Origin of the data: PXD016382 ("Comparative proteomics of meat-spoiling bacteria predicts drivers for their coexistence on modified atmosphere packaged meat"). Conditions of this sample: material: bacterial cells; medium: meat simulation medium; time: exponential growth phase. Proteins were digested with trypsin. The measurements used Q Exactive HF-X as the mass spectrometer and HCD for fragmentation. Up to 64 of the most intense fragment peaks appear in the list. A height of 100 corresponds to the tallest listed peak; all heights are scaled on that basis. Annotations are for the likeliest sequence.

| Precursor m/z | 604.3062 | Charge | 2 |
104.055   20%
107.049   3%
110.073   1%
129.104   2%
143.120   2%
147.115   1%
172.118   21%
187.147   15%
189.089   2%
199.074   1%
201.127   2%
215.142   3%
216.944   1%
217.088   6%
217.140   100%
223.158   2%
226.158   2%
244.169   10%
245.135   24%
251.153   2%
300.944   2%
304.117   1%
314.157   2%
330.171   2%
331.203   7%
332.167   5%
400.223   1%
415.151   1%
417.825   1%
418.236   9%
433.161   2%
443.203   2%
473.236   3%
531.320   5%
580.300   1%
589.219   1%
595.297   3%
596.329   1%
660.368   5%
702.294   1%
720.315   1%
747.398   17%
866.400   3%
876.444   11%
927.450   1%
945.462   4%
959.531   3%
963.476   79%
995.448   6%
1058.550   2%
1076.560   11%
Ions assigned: 147.115 is y1; 244.169 is y2; 331.203 is y3; 418.236 is y4; 531.320 is y5; 660.368 is y6; 747.398 is y7; 876.444 is y8; 963.476 is y9; 1076.560 is y10; 245.135 is b2; 332.167 is b3; 129.104 is y1-18; 226.158 is y2-18; 400.223 is y4-18; 945.462 is y9-18; 473.236 is y9-18^2; 1058.550 is y10-18; 314.157 is b3-18; 443.203 is b4-18; 217.140 is a2; 595.297 is precursor-18^2; 201.127 is internal-LS; 304.117 is internal-SES; 330.171 is internal-LSE; 433.161 is internal-SESE; 104.055 is immonium M
Sequence: MLSESEISSPK
Match confidence: 99%
Runners-up: none found
Modified residues: none; Chemical formula: C50H86N12O20S; Precursor error: +14.6 ppm; Explained intensity: 80%; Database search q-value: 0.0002; Protein: Arginine deiminase (arcA, A0AAW9JM70); Taxon: Carnobacterium maltaromaticum; Measured neutral mass: 1206.598 Da; Residues the ladder does not order: none